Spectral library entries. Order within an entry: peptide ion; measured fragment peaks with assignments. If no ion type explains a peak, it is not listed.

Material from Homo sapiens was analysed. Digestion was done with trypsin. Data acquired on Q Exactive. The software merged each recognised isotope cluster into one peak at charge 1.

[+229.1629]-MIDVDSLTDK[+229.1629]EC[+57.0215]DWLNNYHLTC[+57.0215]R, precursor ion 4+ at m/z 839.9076
110.0713|0.161 "immonium H"
136.0755|0.078 "immonium Y"
159.0913|0.242 "immonium W"
175.1186|0.056 "y1"
230.1696|0.273 "intact tag"
251.1497|0.053 "int(HL)"
333.2143|0.063 "a1"
335.1486|0.050 "y2"
361.2097|0.137 "b1"
436.1961|0.185 "y3"
474.2943|0.106 "b2"
549.2800|0.403 "y4"
589.3200|0.468 "b3"
686.3384|0.550 "y5"
688.3885|0.117 "b4"
762.3649|0.098 "int(DK[+229.1629]EC[+57.0215])"
803.4147|0.465 "b5"
849.4028|0.135 "y6"
872.4373|0.154 "b6-18"
890.4486|0.239 "b6"
963.4477|0.155 "y7"
1077.4865|0.373 "y8"
1190.5731|0.093 "y9"
1219.6116|0.123 "b9"
1376.6509|0.056 "y10"
1576.8611|0.101 "b10"
1705.9117|0.132 "b11"
1980.9619|1.000 "b13"
2394.1628|0.096 "b16"
P(correct): 99%

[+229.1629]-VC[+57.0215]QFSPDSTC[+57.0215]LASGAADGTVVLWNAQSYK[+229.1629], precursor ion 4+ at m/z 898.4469
120.0806|0.023 "immonium F"
133.0428|0.040 "immonium C(cam)"
159.0914|0.094 "immonium W"
213.0864|0.111 "int(PD)"
230.1696|0.196 "intact tag"
300.1196|0.107 "int(SPD)"
329.2374|0.049 "b1"
376.2749|0.331 "y1"
489.2676|0.066 "b2"
539.3379|0.289 "y2"
589.3277|0.023 "a3"
617.3292|0.132 "b3"
626.3708|0.384 "y3"
736.4009|0.102 "a4"
754.4250|0.172 "y4"
764.3931|0.392 "b4"
825.4633|0.179 "y5"
833.4165|0.034 "b5-18"
851.4266|1.000 "b5"
939.5063|0.235 "y6"
1063.5055|0.322 "b7"
1125.5854|0.340 "y7"
1150.5393|0.086 "b8"
1233.5767|0.113 "b9-18"
1238.6753|0.186 "y8"
1251.5890|0.058 "b9"
1337.7358|0.119 "y9"
1411.6089|0.051 "b10"
P(correct): 99%